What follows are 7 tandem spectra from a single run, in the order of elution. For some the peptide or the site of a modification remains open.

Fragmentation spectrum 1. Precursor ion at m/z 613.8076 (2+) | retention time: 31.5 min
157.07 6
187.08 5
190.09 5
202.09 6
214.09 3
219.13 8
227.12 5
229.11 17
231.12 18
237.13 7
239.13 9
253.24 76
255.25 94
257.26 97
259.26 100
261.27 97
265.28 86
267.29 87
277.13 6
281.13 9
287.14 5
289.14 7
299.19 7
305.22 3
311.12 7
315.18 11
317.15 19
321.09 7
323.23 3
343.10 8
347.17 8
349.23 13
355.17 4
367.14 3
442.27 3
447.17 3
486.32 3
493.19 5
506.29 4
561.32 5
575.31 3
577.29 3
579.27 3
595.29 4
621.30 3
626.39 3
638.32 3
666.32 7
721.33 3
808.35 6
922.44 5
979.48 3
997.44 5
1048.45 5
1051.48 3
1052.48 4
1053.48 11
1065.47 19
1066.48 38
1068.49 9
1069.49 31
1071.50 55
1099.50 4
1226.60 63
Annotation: y6 (721.33); y7 (808.35); b2 (506.29); b3 (666.32); b7 (1052.48); a3 (638.32); precursor (1226.60)
Putative peptide: (+304.21)-NSC(+57.02)ISGER [90%]
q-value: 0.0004

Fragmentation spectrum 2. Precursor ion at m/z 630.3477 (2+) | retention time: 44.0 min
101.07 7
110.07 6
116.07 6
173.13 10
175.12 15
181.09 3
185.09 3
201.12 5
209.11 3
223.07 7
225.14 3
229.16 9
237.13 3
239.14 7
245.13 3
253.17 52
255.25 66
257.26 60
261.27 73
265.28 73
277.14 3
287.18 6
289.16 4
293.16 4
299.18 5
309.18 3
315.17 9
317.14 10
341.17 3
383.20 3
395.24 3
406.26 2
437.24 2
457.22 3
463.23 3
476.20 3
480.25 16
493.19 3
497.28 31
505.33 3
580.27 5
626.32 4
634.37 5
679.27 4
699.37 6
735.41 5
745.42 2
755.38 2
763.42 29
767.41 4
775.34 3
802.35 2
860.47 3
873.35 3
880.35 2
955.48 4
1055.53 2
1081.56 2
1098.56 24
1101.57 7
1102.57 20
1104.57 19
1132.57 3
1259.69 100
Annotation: y1 (175.12); y4 (497.28); y5 (626.32); y6 (755.38); b1 (406.26); b2 (505.33); b3 (634.37); b4 (763.42); b5 (860.47); y3-17 (383.20); y4-17 (480.25); precursor (1259.69)
Putative peptide: (+304.21)-TVEEPPQR [90%]
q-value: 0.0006

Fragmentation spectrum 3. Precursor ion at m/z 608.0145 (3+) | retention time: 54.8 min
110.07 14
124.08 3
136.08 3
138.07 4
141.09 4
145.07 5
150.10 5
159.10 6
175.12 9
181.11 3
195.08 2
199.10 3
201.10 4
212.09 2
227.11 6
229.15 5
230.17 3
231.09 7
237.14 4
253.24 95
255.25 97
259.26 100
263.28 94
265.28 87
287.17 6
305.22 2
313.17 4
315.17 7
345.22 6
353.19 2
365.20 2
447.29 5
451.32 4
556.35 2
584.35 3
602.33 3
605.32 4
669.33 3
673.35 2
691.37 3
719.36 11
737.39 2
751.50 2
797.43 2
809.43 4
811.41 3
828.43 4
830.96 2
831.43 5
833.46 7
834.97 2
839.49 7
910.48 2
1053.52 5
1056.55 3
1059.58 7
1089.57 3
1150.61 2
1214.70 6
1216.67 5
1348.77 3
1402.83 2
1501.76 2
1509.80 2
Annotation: y1 (175.12); y5 (602.33); y7 (828.43); b7 (1348.77); cleaved tag (305.22)
Putative peptide: (+304.21)-DAAK(+304.21)PEQVEAR [90%]
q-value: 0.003

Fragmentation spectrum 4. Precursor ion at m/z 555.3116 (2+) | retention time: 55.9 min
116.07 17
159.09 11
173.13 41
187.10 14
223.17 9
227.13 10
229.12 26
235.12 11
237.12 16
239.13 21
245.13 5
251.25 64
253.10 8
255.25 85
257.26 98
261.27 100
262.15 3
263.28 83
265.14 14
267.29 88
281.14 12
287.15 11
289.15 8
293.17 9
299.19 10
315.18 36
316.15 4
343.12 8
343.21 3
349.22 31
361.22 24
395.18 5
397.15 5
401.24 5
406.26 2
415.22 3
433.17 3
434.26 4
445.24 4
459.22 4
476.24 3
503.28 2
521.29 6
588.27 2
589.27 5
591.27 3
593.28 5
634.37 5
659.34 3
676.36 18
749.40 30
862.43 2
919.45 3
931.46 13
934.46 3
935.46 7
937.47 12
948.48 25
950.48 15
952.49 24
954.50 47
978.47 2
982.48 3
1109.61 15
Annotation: y2 (262.15); y3 (361.22); y4 (476.24); y6 (676.36); b1 (434.26); b2 (521.29); b3 (634.37); b4 (749.40); y2-17 (245.13); y3-18 (343.21); y4-17 (459.22); y6-17 (659.34); b2-18 (503.28); a1 (406.26); precursor (1109.61)
Putative peptide: (+304.21)-ESLDVSR [90%]
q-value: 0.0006

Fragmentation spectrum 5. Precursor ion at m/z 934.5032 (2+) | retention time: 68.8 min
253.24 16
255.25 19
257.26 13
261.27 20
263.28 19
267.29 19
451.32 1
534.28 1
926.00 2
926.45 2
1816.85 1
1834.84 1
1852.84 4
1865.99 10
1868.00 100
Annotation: y1 (451.32); b3 (534.28); precursor-17^2 (926.00); precursor (1868.00)
Putative peptide: (+304.21)-GGDGQINEQVDK(+304.21) [60%]

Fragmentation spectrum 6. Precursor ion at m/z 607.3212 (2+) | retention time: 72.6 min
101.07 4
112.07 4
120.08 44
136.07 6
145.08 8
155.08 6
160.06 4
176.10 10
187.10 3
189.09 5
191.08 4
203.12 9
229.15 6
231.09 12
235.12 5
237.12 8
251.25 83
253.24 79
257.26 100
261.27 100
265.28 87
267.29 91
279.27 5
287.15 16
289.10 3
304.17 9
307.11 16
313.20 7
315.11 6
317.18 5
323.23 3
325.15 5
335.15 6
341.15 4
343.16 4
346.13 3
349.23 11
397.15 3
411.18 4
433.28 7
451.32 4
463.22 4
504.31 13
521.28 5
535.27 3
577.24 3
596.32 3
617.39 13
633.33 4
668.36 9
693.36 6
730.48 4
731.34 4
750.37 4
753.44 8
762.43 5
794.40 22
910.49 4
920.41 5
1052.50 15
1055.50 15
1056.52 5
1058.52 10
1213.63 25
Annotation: y2 (304.17); y5 (693.36); y6 (794.40); b2 (521.28); b3 (668.36); b5 (910.49); Imm-F (120.08)
Putative peptide: (+304.21)-DTFIEER [90%]
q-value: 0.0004

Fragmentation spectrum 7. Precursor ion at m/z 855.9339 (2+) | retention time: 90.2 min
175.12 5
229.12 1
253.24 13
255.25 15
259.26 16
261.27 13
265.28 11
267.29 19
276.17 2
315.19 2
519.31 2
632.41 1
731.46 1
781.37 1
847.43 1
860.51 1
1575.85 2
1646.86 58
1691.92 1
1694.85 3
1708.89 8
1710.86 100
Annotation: y1 (175.12); y2 (276.17); b2 (519.31); b3 (632.41); b5 (860.51); precursor-17^2 (847.43)
Putative peptide: (+304.21)-VDIVENQAM(+15.99)DTR [90%]
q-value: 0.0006

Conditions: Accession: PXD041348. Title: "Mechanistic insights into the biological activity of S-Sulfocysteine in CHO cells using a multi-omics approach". Source organism: Cricetulus griseus. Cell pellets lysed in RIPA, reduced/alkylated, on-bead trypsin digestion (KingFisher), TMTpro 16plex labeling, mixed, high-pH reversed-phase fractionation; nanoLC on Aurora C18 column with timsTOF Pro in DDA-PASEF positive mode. Enzyme used for proteolysis: trypsin. MS used: timsTOF Pro.